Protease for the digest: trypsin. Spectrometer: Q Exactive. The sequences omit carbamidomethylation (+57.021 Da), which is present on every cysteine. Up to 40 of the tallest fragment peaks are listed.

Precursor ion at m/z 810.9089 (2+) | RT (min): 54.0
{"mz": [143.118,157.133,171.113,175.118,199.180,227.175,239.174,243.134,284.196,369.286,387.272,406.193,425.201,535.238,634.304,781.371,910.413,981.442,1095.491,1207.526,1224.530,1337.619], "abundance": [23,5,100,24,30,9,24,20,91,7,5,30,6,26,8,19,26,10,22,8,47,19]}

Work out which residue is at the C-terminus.
K, lysine.

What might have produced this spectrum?
VALIENAEFVEGSDK 0.99

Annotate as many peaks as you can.
143.118 -> a2, 171.113 -> b2, 199.180 -> int LI-CO, 227.175 -> int LI, 243.134 -> int IE, 284.196 -> b3, 406.193 -> y4, 535.238 -> y5, 634.304 -> y6, 781.371 -> y7, 910.413 -> y8, 981.442 -> y9, 1095.491 -> y10, 1224.530 -> y11, 1337.619 -> y12

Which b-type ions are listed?
b2 and b3.

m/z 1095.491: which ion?
The ion y10 accounts for m/z 1095.491: the last 10 residues (NAEFVEGSDK), charge 1+.